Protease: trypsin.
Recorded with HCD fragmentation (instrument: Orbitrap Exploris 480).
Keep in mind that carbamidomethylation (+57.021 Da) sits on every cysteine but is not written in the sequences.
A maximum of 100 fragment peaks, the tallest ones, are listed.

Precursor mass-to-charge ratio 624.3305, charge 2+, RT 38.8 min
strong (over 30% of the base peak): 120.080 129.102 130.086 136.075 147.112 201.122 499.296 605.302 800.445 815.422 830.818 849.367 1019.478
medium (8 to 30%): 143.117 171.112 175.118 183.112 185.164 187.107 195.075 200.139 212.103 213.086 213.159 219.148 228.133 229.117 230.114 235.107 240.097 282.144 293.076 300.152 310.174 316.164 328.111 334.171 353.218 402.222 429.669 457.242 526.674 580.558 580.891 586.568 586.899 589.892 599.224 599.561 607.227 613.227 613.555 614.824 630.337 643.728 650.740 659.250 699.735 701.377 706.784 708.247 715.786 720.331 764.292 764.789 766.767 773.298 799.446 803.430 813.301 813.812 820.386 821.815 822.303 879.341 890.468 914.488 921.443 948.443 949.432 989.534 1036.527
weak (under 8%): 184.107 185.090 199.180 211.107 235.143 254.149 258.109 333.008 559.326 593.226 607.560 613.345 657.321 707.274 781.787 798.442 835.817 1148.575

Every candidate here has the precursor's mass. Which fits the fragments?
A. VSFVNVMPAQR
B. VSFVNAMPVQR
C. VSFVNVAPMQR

B; VSFVNAMPVQR. A count of matched b and y ions gives 7 for A, 9 for B and 7 for C.

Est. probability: 0.99
Fragment annotation: 120.080 (imm. F); 175.118 (y1); 187.107 (b2); 316.164 (b3-H2O); 334.171 (b3); 499.296 (y4); 630.337 (y5); 701.377 (y6); 815.422 (y7); 914.488 (y8); 1148.575 (y10)